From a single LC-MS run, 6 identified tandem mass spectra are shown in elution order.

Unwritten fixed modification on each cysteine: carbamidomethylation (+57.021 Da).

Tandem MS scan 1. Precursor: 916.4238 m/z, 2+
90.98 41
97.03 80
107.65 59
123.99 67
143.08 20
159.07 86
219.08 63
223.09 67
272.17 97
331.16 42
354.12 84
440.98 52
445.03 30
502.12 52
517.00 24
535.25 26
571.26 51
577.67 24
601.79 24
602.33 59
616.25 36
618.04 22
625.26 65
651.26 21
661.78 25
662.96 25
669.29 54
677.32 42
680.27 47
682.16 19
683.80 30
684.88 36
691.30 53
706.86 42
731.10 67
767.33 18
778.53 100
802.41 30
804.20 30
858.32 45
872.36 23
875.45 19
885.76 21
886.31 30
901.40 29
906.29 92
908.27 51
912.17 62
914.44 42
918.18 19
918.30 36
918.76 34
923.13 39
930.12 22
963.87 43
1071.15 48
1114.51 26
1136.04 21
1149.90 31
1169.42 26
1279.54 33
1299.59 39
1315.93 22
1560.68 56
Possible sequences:
#1 SAAEAAEAAEEAESSRPR | strong, 90%
Modified residues: none
Monoisotopic mass: 1830.8344 Da
Peaks accounted for:
272.17 → y2
159.07 → b2
602.33 → y5
1560.68 → b16
914.44 → y8-NH3
802.41 → y7
901.40 → b10
1114.51 → y10-NH3
601.79 → y11^2+

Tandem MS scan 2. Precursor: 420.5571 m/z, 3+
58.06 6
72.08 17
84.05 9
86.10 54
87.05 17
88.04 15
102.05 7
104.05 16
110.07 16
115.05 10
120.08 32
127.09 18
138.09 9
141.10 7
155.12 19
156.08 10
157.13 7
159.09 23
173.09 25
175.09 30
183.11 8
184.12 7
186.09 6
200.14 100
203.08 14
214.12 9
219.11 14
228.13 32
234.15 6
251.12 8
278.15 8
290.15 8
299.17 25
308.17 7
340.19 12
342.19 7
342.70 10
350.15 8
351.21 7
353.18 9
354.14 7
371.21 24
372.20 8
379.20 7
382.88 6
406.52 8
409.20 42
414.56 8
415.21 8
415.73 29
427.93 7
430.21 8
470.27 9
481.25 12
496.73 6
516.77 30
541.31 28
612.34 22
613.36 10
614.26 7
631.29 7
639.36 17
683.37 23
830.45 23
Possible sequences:
#1 NLAMFAAAVHSK | very strong, 99%
Modified residues: none
Monoisotopic mass: 1258.6492 Da
Peaks accounted for:
200.14 → a2
86.10 → imm(L/I)
228.13 → b2
120.08 → imm(F)
175.09 → int AM-CO
516.77 → y10^2+
415.73 → y8^2+
541.31 → y5
299.17 → b3
371.21 → y3
830.45 → y8
683.37 → y7
612.34 → y6
87.05 → a1
72.08 → imm(V)
104.05 → imm(M)
110.07 → imm(H)
203.08 → int AM
481.25 → y9^2+
214.12 → int AAA
470.27 → y4
430.21 → b4
350.15 → int AMF
414.56 → parent-H2O^3+
631.29 → b6-NH3
308.17 → int AVH
234.15 → y2

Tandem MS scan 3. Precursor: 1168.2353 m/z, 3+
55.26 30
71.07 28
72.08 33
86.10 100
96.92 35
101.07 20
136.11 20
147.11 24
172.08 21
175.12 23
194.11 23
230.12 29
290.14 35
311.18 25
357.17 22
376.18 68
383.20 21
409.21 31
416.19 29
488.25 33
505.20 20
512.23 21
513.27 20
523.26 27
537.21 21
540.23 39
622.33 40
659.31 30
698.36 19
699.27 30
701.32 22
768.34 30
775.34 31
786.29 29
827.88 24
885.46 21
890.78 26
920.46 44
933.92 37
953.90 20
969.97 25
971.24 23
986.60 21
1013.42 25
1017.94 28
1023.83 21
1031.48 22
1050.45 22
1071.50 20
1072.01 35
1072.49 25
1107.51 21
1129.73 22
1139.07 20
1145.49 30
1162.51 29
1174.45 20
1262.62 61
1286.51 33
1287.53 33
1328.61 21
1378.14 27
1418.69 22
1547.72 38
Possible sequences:
#1 ALSTDVAQVADGAEVTQADIEGVIDNPSNVNYAR | strong, 90%
Modified residues: none
Monoisotopic mass: 3501.6859 Da
Peaks accounted for:
86.10 → imm(L/I)
1262.62 → y11
920.46 → y8
622.33 → y5
1547.72 → y14
72.08 → imm(V)
409.21 → y3
523.26 → y4
175.12 → y1
357.17 → int GAEV
1418.69 → y13
1328.61 → b14
885.46 → b9
101.07 → imm(Q)
1071.50 → b11

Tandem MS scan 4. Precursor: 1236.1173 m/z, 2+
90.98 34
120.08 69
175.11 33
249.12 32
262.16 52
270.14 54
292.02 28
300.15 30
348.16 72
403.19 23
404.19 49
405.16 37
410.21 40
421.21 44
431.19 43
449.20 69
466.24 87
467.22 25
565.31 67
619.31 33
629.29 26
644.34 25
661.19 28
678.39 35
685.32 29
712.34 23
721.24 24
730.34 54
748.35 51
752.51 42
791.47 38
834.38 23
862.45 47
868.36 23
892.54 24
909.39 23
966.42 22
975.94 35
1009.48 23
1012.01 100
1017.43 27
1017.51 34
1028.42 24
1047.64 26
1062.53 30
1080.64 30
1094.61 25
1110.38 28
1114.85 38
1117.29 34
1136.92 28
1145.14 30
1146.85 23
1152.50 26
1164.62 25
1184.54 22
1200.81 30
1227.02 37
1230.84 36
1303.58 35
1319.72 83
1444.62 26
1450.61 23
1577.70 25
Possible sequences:
#1 AEFTPTTPFCPQTTTLIVGSFR | strong, 90%
Modified residues: only the fixed ones
Monoisotopic mass: 2470.2202 Da
Peaks accounted for:
1012.01 → y18^2+
466.24 → y4
1319.72 → y12
348.16 → b3
449.20 → b4
565.31 → y5
730.34 → b7-H2O
748.35 → b7
862.45 → y15^2+
421.21 → a4
431.19 → b4-H2O
791.47 → y7
678.39 → y6
1062.53 → y19^2+
1152.50 → b10
629.29 → b6-H2O
1094.61 → y10
892.54 → y8

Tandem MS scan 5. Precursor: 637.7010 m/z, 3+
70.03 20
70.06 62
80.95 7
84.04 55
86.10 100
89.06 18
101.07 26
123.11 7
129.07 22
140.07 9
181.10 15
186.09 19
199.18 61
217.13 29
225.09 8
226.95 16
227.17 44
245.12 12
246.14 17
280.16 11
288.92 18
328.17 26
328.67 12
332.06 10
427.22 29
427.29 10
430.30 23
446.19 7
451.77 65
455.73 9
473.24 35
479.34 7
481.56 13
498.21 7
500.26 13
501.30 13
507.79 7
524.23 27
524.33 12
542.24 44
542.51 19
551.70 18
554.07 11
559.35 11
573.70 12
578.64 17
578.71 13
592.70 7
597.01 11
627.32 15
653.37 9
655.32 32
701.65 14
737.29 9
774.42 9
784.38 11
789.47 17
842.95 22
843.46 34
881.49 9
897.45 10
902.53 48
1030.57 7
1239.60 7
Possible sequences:
#1 IIPTVEDLQPFVELIGK | strong, 90%
Modified residues: none
Monoisotopic mass: 1910.0765 Da
Peaks accounted for:
86.10 → imm(L/I)
451.77 → y8^2+
70.06 → imm(P)
199.18 → a2
84.04 → imm(E-H2O)
902.53 → y8
542.24 → int PTVED
227.17 → b2
843.46 → y15^2+ isotope
655.32 → int PTVEDL
427.22 → int PTVE
101.07 → imm(Q)
430.30 → y4
842.95 → y15^2+
559.35 → y5
881.49 → b8
653.37 → b6
1030.57 → y9

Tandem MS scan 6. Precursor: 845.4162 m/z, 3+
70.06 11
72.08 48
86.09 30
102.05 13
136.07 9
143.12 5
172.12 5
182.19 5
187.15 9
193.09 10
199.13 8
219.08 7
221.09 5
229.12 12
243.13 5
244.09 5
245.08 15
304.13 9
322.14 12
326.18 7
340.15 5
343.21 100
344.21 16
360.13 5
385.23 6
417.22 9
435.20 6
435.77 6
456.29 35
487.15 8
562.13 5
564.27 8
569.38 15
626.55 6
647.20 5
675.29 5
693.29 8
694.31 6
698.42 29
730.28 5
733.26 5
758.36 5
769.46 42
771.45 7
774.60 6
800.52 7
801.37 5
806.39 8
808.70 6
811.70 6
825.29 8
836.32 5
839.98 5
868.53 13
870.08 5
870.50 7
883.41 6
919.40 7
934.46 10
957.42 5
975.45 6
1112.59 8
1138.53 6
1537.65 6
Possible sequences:
#1 GYTLEELQDMELDEVAELLPAR | very strong, 99%
Modified residues: none
Monoisotopic mass: 2533.2258 Da
Peaks accounted for:
343.21 → y3
72.08 → imm(V)
769.46 → y7
456.29 → y4
86.09 → imm(L/I)
698.42 → y6
245.08 → int DE
569.38 → y5
102.05 → imm(E)
868.53 → y8
322.14 → b3
229.12 → int LD
70.06 → imm(P)
193.09 → a2
934.46 → b8
304.13 → b3-H2O
136.07 → imm(Y)
417.22 → b4-H2O
1112.59 → y10
564.27 → b5
806.39 → b7
326.18 → y3-NH3
1537.65 → b13
385.23 → y7^2+
221.09 → b2
675.29 → b6-H2O
244.09 → int QD

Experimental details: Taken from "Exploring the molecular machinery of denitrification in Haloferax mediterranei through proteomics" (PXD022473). Biological source: Haloferax mediterranei ATCC 33500. Sample details: strain: R-4 (ATCC 33500); material: membrane fraction (detergent micelles); genotype: wild type; treatment: anaerobic with 50 mM nitrate (denitrifying); time: 6 days anaerobic incubation; medium: 20% salt water with 0.5% yeast extract; extract: Triton X-100 solubilised membrane proteins; method: reversed-phase peptide LC, positive ESI QTOF, Auto MS/MS. The peptides come from proteins digested with trypsin. For these spectra the fragmentation method was CID.